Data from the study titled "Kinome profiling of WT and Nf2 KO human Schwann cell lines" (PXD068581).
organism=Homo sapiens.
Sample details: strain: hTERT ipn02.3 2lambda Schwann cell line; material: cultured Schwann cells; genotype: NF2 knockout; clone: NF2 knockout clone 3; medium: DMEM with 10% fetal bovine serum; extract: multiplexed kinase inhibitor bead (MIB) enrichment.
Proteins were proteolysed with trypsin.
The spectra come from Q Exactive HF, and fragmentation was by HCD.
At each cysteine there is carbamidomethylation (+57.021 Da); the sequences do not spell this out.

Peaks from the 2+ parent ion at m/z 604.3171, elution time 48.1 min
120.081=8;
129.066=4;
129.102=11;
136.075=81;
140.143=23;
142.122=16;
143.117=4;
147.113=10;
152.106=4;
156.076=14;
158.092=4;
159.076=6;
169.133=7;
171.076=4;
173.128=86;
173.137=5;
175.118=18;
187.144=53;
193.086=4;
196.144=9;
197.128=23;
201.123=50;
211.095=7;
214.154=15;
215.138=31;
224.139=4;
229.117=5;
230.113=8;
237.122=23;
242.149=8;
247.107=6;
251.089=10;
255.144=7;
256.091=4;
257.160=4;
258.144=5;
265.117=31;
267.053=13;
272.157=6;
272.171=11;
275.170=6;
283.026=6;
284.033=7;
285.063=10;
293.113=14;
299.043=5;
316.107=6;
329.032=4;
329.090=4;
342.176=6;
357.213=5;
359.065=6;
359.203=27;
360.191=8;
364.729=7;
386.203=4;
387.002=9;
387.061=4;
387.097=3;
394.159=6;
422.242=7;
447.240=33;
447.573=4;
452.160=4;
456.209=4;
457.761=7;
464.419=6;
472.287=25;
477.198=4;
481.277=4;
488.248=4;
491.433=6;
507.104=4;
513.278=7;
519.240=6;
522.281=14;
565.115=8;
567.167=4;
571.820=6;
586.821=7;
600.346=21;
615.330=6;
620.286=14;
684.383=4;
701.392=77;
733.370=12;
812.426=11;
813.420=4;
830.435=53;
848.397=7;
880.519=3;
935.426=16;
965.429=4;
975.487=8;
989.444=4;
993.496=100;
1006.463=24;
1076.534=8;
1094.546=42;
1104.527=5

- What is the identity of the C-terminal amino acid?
  R, that is, arginine.

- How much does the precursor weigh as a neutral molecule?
  A neutral mass of 1206.620 Da follows from (m/z − 1.00728) × 2.

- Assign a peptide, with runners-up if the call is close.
  ITYETQISPR (confidence 99%)

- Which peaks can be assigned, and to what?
  imm(Y) at 136.075, y1-NH3 at 158.092, IS-CO internal at 173.128, y1 at 175.118, a2 at 187.144, b2-H2O at 197.128, IS internal at 201.123, QI-CO internal at 214.154, b2 at 215.138, TQ internal at 230.113, TY-CO internal at 237.122, QI internal at 242.149, TY-H2O internal at 247.107, y2-NH3 at 255.144, TY internal at 265.117, y2 at 272.171, YE internal at 293.113, y3-NH3 at 342.176, y3 at 359.203, b3-H2O at 360.191, TYE internal at 394.159, y4 at 472.287, y8-H2O 2+ at 488.248, y5 at 600.346, y6 at 701.392, y7-H2O at 812.426, y7 at 830.435, y8-H2O at 975.487, y8 at 993.496, y9-H2O at 1076.534, y9 at 1094.546

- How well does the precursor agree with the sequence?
  m/z calculated: 604.3195. Resulting error: -4.0 ppm.

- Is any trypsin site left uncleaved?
  Zero missed sites.